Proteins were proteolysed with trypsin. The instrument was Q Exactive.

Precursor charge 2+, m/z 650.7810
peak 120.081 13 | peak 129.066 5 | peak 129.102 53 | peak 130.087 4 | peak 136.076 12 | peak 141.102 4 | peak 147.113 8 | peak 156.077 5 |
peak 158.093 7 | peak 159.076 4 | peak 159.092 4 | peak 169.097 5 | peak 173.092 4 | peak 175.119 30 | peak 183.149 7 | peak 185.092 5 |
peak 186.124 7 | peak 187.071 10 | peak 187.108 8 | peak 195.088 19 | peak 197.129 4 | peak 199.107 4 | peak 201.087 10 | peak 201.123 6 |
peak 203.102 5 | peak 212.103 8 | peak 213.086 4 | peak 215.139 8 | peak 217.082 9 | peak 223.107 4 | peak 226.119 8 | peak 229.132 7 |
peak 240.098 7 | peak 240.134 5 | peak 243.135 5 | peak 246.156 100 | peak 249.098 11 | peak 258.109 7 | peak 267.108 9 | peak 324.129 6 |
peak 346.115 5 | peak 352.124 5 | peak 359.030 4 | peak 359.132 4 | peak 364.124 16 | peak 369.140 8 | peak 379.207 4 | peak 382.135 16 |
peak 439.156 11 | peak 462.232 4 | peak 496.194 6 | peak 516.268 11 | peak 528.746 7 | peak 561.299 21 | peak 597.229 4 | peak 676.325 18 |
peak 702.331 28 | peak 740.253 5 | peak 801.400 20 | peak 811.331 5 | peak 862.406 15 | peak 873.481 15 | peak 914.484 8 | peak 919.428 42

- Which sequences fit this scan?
  1. DEHGWDVTDAR: confident

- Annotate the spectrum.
  246.156 y2
919.428 y8
175.119 y1
561.299 y5
195.088 internal HG
676.325 y6
382.135 b3
364.124 b3-H2O
862.406 y7
439.156 b4
249.098 internal EH-H2O
187.071 internal DA
267.108 internal EH
217.082 a2
158.093 y1-NH3
528.746 y9++
229.132 y2-NH3
201.123 internal VT
496.194 internal HGWD
324.129 internal EHG
359.132 internal GWD
159.076 internal DA-CO
159.092 Imm-W
462.232 y4

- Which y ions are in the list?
  y1, y2, y4, y5, y6, y7, y8 and y9.